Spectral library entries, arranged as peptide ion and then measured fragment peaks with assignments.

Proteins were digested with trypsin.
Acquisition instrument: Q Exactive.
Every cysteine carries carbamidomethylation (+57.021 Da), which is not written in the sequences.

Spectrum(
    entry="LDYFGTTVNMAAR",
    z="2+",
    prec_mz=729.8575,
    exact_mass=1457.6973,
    peaks=[(136.076, 100, "Y immonium"), (920.462, 57, "y9"), (1067.531, 26, "y10"), (229.118, 19, "b2"), (762.394, 15, "y7"), (120.081, 14, "F immonium"), (201.124, 14, "a2"), (175.119, 13, "y1"), (863.442, 12, "y8"), (283.145, 12, "int YF-CO"), (1159.665, 10), (562.278, 10, "y5"), (661.348, 9, "y6"), (734.362, 9), (968.480, 8), (392.182, 7, "b3"), (902.452, 7, "y9-H2O"), (1069.534, 7), (805.414, 6), (251.103, 5, "int DY-CO"), (171.113, 4), (1230.599, 4, "y11"), (1049.510, 4), (183.113, 4), (677.365, 4), (119.049, 4), (514.298, 4), (279.098, 4, "int DY"), (903.444, 3, "y9-NH3"), (961.554, 3), (197.129, 3), (319.162, 3), (448.234, 3, "y4"), (317.193, 3, "y3"), (199.108, 3), (545.249, 2, "y5-NH3"), (503.339, 2), (169.134, 2), (1345.605, 2), (1232.579, 2), (204.134, 2), (1062.597, 2), (237.123, 2), (311.140, 2, "int YF"), (806.407, 2), (346.177, 2), (1161.657, 2), (242.114, 2), (315.166, 2, "int TVN"), (158.092, 2, "y1-NH3"), (269.115, 2), (300.168, 2, "y3-NH3"), (246.156, 2, "y2"), (246.091, 2, "int NM"), (182.081, 2), (575.261, 2), (265.119, 2), (385.188, 2), (497.274, 2), (1261.687, 2), (317.128, 2, "int NMA"), (1140.512, 1), (247.108, 1), (221.092, 1), (347.162, 1), (129.102, 1), (573.266, 1), (205.098, 1, "int FG"), (159.077, 1, "int GT"), (960.546, 1), (341.183, 1), (116.071, 1), (147.113, 1), (110.072, 1), (502.336, 1), (112.087, 1, "R-NH3 immonium"), (418.230, 1), (1158.669, 1), (181.097, 1), (101.071, 1), (292.129, 1), (493.236, 1), (736.356, 1), (876.439, 1), (331.166, 1)]
)
ID confidence: 99%